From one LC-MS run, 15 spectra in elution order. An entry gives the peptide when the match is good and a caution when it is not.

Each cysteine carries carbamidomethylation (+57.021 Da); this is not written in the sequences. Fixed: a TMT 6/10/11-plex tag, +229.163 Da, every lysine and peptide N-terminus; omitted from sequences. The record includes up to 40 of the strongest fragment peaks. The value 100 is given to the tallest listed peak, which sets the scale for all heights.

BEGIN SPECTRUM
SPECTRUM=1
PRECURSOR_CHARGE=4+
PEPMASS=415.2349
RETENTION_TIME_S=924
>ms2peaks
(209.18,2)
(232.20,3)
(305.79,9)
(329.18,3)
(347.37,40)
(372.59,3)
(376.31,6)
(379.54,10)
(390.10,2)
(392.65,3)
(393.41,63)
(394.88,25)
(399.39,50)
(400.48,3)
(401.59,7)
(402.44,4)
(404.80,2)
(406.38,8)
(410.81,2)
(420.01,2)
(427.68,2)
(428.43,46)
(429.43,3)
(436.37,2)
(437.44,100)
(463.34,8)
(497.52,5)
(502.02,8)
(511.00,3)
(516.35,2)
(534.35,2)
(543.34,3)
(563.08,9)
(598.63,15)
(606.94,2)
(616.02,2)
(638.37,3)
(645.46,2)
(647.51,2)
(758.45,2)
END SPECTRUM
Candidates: unassigned

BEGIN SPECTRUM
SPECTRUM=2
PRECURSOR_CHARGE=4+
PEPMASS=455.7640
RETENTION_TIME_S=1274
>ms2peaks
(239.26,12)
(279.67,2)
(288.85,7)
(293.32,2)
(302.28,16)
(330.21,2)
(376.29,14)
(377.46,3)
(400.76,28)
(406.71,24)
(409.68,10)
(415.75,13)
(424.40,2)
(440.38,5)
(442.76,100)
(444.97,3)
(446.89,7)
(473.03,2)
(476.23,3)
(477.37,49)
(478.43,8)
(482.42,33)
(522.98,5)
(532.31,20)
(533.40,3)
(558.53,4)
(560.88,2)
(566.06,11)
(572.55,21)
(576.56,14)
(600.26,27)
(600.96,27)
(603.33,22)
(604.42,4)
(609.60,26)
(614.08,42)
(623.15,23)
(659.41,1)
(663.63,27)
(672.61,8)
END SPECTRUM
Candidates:
1) STGGAPT[Dehydrated]FNVTVTK	45%
2) STGGAPTFNVT[Dehydrated]VTK	40%
Localization is not certain.
Protein: Profilin-1 (PFN1, P07737) | Location: 92-105
Peaks accounted for (best match):
| m/z | ion |
|---|---|
| 239.26 | y2++ |
| 288.85 | y3++ |
| 376.29 | y1 |
| 377.46 | y1 13C |
| 477.37 | y2 |
| 478.43 | y2 13C |
| 522.98 | b9++ |
| 532.31 | b4 |
| 533.40 | b4 13C |
| 572.55 | b10++ |
| 576.56 | y3 |
| 603.33 | b5 |
| 604.42 | b5 13C |
| 609.60 | y9++ |
| 614.08 | b11-H2O++ |
| 623.15 | b11++ |
| 672.61 | b12++ |

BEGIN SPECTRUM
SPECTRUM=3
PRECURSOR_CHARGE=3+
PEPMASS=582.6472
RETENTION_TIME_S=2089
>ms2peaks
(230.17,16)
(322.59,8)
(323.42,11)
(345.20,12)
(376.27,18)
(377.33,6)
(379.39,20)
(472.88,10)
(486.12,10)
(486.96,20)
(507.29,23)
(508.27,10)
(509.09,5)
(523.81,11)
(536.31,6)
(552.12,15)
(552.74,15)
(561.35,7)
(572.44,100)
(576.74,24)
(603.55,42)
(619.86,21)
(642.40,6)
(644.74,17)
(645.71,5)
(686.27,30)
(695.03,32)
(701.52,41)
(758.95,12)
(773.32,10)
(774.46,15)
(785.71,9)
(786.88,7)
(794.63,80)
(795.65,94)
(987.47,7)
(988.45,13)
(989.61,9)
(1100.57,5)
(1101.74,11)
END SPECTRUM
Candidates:
1) DIIACGFDINK plus a sodium ion in place of a proton (+21.982 Da), site not determined	90%
Protein: Tryptophan--tRNA ligase, cytoplasmic (WARS1, P23381) | Location: 221-231
Peaks accounted for:
| m/z | ion |
|---|---|
| 345.20 | b1 |
| 376.27 | y1 |
| 377.33 | y1 13C |
| 472.88 | y6++ |
| 552.74 | y7++ |
| 572.44 | b8++ |
| 576.74 | prec-H2O+++ |
| 603.55 | y3 |
| 619.86 | b9-H2O++ |
| 642.40 | b4 |
| 644.74 | y9++ |
| 686.27 | b10++ |
| 701.52 | y10++ |
| 988.45 | b7-H2O |
| 989.61 | b7-H2O 13C |

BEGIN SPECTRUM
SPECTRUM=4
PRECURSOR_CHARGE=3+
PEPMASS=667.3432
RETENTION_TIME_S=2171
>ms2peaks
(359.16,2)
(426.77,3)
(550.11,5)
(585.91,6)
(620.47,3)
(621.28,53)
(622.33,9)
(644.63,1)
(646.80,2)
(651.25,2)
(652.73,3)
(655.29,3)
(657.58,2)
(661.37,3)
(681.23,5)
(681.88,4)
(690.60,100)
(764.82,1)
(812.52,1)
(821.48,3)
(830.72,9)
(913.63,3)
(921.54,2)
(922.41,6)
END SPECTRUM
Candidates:
1) EFDPTITDASLSLPSR + a sodium ion in place of a proton (+21.982 Da) (site open)	40%
Peaks accounted for:
| m/z | ion |
|---|---|
| 585.91 | b8++ |
| 621.28 | b3 or b9++ |
| 655.29 | y6-NH3 |
| 661.37 | prec-H2O+++ |
| 690.60 | y13++ |
| 830.72 | y8 |
| 913.63 | b15++ |

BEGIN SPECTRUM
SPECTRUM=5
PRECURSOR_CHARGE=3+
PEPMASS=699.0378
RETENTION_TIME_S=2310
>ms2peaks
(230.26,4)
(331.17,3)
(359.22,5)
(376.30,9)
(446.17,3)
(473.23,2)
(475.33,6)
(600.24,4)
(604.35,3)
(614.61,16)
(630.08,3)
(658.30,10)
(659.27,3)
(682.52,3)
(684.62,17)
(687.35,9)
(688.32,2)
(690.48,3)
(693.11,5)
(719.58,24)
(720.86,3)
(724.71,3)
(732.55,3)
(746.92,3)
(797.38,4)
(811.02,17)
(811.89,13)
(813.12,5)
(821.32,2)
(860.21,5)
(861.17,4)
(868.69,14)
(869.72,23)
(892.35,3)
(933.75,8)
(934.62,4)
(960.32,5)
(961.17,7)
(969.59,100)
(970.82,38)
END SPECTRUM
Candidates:
1) ELGEYALAEYTEVK + a sodium ion in place of a proton (+21.982 Da) (site open)	90%
Protein: Retinaldehyde dehydrogenase 3 (ALDH1A3, P47895) | Location: 488-501
Peaks accounted for:
| m/z | ion |
|---|---|
| 331.17 | a1 |
| 376.30 | y1 |
| 475.33 | y2 |
| 604.35 | y3 |
| 614.61 | b9++ |
| 658.30 | b4 |
| 659.27 | b4 13C |
| 719.58 | y10++ |
| 811.02 | b12++ |
| 821.32 | b5 |
| 868.69 | y5 or y13++ |
| 892.35 | b6 |

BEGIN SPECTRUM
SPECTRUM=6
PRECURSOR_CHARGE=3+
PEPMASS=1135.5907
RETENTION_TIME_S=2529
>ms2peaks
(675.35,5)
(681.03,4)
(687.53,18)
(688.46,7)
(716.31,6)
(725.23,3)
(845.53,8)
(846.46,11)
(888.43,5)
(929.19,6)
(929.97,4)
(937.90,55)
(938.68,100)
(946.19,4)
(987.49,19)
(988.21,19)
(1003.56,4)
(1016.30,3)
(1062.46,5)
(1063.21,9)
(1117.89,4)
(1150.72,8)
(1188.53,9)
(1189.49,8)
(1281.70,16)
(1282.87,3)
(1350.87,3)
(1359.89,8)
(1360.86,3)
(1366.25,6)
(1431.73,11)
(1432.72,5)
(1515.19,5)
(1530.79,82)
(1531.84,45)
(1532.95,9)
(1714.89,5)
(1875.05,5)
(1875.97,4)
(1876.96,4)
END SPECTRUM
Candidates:
1) M[Oxidation]GQLGLGNQTDAVPSPAQIMYN[Deamidated]GQPITK	85%
Modifications: oxidation on M1 and deamidation on N22 | Elemental formula: C142[13C]8H244N36[15N]2O47S2 | Protein: Protein RCC2 (RCC2, Q9P258) | Location: 231-258
Peaks accounted for:
| m/z | ion |
|---|---|
| 675.35 | b4 |
| 687.53 | y4 |
| 688.46 | y4 13C |
| 845.53 | b6 |
| 929.19 | y15-H2O++ |
| 937.90 | y15++ |
| 987.49 | y16++ or y7 |
| 1062.46 | b19++ |
| 1150.72 | y8 |
| 1281.70 | y9 |
| 1282.87 | y9 13C |
| 1350.87 | b24-H2O++ |
| 1359.89 | b24++ |
| 1431.73 | b12 |
| 1432.72 | b12 13C |
| 1530.79 | b13 |
| 1531.84 | b13 13C |
| 1714.89 | b15 |
| 1875.05 | y15 |
| 1875.97 | y15 13C |

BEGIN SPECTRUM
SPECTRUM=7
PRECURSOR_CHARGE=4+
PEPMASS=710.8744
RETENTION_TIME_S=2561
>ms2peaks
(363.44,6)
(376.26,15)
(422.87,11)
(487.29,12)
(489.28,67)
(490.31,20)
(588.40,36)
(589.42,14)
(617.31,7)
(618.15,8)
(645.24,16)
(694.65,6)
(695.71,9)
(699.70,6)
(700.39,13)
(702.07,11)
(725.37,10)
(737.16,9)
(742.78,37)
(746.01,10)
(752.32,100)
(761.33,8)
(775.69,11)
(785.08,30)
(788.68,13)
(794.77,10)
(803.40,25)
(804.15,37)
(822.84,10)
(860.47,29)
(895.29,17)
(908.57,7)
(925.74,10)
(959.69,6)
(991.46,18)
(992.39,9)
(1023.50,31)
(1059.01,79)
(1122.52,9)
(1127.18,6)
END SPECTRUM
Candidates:
1) TEETATEMLTSELQTQAHVIK with a sodium ion in place of a proton (+21.982 Da); the site is not settled	90%
Protein: A-kinase anchor protein 12 (AKAP12, Q02952) | Location: 1564-1584
Peaks accounted for:
| m/z | ion |
|---|---|
| 363.44 | y4++ |
| 376.26 | y1 |
| 489.28 | y2 |
| 490.31 | y2 13C |
| 588.40 | y3 |
| 589.42 | y3 13C |
| 617.31 | y14+++ |
| 700.39 | y10-H2O++ |
| 725.37 | y4 |
| 761.33 | b5 |
| 803.40 | y12++ |
| 860.47 | y13++ |
| 908.57 | b14++ |
| 925.74 | y14++ |
| 991.46 | b7 |
| 992.39 | b7 13C |
| 1122.52 | b8 |

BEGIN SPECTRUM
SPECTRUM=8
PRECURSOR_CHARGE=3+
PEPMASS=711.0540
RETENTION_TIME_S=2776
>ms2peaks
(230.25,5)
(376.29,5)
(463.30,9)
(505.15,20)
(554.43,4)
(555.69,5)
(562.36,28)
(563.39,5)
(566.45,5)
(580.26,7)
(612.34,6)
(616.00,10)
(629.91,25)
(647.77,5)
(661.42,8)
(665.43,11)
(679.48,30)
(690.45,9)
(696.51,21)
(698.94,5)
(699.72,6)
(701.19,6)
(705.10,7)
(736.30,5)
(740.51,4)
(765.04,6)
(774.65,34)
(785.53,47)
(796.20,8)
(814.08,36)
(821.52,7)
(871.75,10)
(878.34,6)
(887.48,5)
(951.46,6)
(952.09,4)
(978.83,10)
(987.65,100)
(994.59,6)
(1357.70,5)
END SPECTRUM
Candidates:
1) CDFTGTLIVVPDVSK, carrying a sodium ion in place of a proton (+21.982 Da) at an undetermined site	90%
Protein: DNA replication licensing factor MCM6 (MCM6, Q14566) | Location: 242-256
Peaks accounted for:
| m/z | ion |
|---|---|
| 376.29 | y1 |
| 463.30 | y2 |
| 505.15 | b2 |
| 554.43 | y8++ |
| 562.36 | y3 |
| 563.39 | y3 13C |
| 661.42 | y10++ |
| 705.10 | prec-H2O+++ |
| 740.51 | y12++ |
| 785.53 | b12++ |
| 814.08 | y13++ |
| 871.75 | y14++ |
| 994.59 | y7 |

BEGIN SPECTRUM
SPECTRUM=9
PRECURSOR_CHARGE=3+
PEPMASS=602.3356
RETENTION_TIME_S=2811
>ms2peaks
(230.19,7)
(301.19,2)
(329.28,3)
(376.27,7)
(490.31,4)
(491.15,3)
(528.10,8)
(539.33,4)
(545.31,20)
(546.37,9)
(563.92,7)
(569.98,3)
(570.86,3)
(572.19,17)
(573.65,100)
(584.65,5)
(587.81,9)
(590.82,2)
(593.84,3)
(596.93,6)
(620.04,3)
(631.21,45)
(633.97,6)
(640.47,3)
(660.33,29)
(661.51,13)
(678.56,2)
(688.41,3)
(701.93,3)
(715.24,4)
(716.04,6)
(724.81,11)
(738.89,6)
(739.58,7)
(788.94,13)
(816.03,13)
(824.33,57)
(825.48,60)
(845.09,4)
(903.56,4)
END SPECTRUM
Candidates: none found

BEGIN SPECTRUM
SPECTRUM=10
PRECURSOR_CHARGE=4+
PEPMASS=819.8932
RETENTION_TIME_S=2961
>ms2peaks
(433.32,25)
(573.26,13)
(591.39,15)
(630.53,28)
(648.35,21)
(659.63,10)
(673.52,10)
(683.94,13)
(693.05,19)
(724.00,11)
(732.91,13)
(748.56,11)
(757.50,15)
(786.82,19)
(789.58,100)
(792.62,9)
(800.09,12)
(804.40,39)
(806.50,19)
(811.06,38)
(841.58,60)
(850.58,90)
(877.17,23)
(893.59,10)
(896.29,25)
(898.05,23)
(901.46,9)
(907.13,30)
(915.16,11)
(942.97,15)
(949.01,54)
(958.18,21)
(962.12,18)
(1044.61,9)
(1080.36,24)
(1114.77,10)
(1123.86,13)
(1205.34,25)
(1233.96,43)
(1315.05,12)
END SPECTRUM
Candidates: no peptide assigned

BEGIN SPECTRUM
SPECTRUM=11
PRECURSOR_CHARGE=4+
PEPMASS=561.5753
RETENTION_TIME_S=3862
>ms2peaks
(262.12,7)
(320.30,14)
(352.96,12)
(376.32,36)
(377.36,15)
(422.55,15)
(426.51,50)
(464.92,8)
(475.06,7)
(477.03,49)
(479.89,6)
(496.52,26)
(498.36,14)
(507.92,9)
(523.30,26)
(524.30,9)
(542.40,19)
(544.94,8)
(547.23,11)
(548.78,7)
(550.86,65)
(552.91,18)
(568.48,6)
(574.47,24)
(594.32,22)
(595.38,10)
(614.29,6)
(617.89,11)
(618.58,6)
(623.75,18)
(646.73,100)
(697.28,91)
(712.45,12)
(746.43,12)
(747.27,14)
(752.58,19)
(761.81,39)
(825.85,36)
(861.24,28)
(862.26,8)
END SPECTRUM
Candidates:
1) AALGPLVTGLYDVQAFK with a sodium ion in place of a proton (+21.982 Da); the site is not settled	90%
Protein: Uridine 5'-monophosphate synthase (UMPS, P11172) | Location: 6-22
Peaks accounted for:
| m/z | ion |
|---|---|
| 262.12 | y2++ |
| 376.32 | y1 |
| 426.51 | b7++ |
| 477.03 | b8++ |
| 479.89 | y6++ |
| 496.52 | b9-H2O++ |
| 523.30 | y2 |
| 524.30 | y2 13C |
| 542.40 | b4 |
| 552.91 | b10-H2O++ |
| 594.32 | y3 |
| 595.38 | y3 13C |
| 617.89 | y8++ |
| 646.73 | y9++ |
| 697.28 | y10++ |
| 746.43 | y11++ |
| 752.58 | b6 |
| 761.81 | b13++ |
| 825.85 | b14++ |
| 861.24 | b15++ |

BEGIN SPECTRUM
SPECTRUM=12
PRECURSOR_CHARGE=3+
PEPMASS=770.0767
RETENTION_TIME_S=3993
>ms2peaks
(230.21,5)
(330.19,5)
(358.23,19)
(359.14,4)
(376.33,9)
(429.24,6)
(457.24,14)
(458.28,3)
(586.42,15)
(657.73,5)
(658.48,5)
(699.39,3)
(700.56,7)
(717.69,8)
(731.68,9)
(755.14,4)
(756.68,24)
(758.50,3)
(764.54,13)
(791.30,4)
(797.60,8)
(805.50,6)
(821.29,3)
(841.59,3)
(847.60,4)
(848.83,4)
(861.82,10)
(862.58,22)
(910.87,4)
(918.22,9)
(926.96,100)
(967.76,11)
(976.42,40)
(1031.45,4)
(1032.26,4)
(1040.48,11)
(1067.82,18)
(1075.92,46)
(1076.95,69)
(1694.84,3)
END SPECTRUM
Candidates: no peptide assigned

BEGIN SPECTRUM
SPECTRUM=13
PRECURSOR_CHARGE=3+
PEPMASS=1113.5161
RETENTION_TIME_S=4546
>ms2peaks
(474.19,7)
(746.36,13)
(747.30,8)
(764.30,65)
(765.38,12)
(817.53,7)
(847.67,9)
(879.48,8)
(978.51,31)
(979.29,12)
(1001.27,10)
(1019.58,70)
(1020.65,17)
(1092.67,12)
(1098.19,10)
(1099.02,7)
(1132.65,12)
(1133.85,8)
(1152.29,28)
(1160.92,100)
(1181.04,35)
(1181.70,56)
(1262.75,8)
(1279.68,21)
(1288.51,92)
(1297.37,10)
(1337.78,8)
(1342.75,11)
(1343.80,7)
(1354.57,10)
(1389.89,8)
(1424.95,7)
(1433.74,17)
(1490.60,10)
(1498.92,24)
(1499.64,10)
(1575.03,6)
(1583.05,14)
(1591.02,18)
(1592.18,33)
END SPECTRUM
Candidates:
1) LMSANASDLPLSIECFMNDVDVSGTMNR + a sodium ion in place of a proton (+21.982 Da) (site open)	40%
Peaks accounted for:
| m/z | ion |
|---|---|
| 474.19 | b2 |
| 746.36 | b5 or y7-H2O |
| 764.30 | y7 |
| 765.38 | y7 13C |
| 817.53 | b6 |
| 847.67 | b14++ |
| 879.48 | y8 |
| 978.51 | y9 |
| 1001.27 | b16++ |
| 1019.58 | b8 |
| 1020.65 | b8 13C |
| 1132.65 | b9 |
| 1160.92 | y20++ |
| 1181.04 | b19++ |
| 1288.51 | b21++ |
| 1297.37 | y23++ |
| 1337.78 | b22++ |
| 1342.75 | b11 |
| 1343.80 | b11 13C |
| 1354.57 | y24++ |
| 1389.89 | y25++ |
| 1498.92 | y27++ |
| 1583.05 | b27++ |

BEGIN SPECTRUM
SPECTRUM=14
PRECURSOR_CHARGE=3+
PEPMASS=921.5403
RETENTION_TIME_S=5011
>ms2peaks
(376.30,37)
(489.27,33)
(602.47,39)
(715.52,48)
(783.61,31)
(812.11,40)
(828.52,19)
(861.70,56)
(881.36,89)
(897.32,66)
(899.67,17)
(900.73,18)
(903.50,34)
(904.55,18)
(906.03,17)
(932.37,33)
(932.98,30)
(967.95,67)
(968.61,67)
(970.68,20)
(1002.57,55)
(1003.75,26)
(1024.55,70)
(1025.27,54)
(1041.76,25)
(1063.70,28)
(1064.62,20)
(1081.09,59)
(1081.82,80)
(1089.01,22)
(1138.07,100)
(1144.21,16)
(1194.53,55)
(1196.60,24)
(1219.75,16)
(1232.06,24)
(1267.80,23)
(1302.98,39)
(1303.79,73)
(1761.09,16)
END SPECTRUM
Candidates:
1) AASQSTQVPTITEGVAAALLLLK plus a sodium ion in place of a proton (+21.982 Da), site not determined	90%
Protein: Stalled ribosome sensor GCN1 (GCN1, Q92616) | Location: 476-498
Peaks accounted for:
| m/z | ion |
|---|---|
| 376.30 | y1 |
| 489.27 | y2 |
| 602.47 | y3 |
| 715.52 | y4 |
| 783.61 | b13++ |
| 812.11 | b14++ |
| 828.52 | y5 |
| 861.70 | b15++ |
| 881.36 | y15++ |
| 897.32 | b16++ |
| 899.67 | y6 |
| 903.50 | b7 |
| 904.55 | b7 13C |
| 932.37 | b17++ |
| 967.95 | b18++ |
| 970.68 | y7 |
| 1002.57 | b8 |
| 1003.75 | b8 13C |
| 1024.55 | b19++ |
| 1041.76 | y8 |
| 1081.09 | b20++ |
| 1089.01 | y19++ |
| 1138.07 | b21++ |
| 1194.53 | b22++ |
| 1196.60 | y21++ |
| 1232.06 | y22++ |
| 1761.09 | y15 |

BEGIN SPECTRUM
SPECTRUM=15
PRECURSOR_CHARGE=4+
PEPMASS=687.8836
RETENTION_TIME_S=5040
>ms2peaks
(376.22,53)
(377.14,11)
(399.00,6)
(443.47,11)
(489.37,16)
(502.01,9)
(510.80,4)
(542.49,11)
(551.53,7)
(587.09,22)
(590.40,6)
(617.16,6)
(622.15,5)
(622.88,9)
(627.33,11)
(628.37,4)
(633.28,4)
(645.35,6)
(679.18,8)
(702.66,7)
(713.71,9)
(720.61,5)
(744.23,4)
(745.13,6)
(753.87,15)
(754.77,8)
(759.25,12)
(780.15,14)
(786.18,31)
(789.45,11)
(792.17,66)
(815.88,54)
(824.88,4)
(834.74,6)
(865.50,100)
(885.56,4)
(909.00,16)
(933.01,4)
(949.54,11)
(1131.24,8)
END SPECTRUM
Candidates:
1) IN[Deamidated]ALTAASEAACLIVSVDETIK	80%
Peaks accounted for:
| m/z | ion |
|---|---|
| 376.22 | y1 |
| 377.14 | y1 13C |
| 443.47 | b7++ |
| 489.37 | y2 |
| 510.80 | y7++ |
| 587.09 | b10++ |
| 590.40 | y3 |
| 617.16 | y9++ |
| 753.87 | y11++ |
| 759.25 | b13++ |
| 780.15 | y12-H2O++ |
| 815.88 | b14++ |
| 885.56 | b7 |

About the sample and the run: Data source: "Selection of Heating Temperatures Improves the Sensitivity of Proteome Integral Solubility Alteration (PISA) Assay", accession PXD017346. The biological material was derived from Homo sapiens. The study evaluates how the choice of heating temperatures affects the sensitivity of the proteome integral solubility alteration (PISA) thermal shift assay. Human cell line lysate was treated with a ligand (here 10 mM NAD) or control, heated at selected temperatures (52 and 54 °C), and the soluble fractions were compared by TMT-based quantitative proteomics. Sample conditions: material: cell line lysate. Proteolysis was carried out with trypsin. The spectra come from Orbitrap Fusion, and fragmentation was by CID. Fragment masses are of low resolution, good to about 0.5 m/z.